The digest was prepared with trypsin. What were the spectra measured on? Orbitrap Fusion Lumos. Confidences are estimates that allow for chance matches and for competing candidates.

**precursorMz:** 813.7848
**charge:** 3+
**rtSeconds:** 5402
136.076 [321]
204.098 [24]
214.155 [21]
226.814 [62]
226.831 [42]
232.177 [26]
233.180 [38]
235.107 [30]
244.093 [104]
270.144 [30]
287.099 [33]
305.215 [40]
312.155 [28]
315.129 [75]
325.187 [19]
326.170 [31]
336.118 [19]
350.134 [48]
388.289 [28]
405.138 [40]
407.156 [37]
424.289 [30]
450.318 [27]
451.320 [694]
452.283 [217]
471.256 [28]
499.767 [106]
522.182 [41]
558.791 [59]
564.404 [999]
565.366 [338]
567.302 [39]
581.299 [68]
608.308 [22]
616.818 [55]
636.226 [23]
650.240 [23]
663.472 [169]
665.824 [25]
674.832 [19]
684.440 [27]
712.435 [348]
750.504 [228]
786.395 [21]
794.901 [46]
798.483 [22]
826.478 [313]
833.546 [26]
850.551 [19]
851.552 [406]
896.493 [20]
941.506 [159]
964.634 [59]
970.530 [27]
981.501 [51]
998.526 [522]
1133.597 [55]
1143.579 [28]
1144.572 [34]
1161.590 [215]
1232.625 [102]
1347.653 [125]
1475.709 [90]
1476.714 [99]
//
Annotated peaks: imm. Y (136.08), int(YA) (235.11), int(DQ) (244.09), int(NN(deam)G) (287.10), whole tag (305.22), int(ADQ) (315.13), int(N(deam)GY) (336.12), int(YAD) (350.13), int(N(deam)GYA) (407.16), a1 (424.29), y1 (451.32), b1 (452.28), y2 (564.40), b2 (565.37), y3 (663.47), a3 (684.44), b3 (712.44), y4 (750.50), a4 (798.48), b4 (826.48), y5-H2O (833.55), y5 (851.55), b5 (941.51), y6 (964.63), a6 (970.53), b6-NH3 (981.50), b6 (998.53), a7 (1133.60), b7-H2O (1143.58), b7-NH3 (1144.57), b7 (1161.59), b8 (1232.63), b9 (1347.65), b10 (1475.71), b10 isotope (1476.71)
Best candidate: (tmtpro)-FLFNN(deam)GYADQITSVLK(tmtpro)
Confidence in the match: almost certain
Lower-ranked matches: nothing close
Monoisotopic mass: 2438.3343 Da
Mass error: -0.7 ppm
Matched intensity: 86%
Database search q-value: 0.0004
Observed mass: 2438.333 Da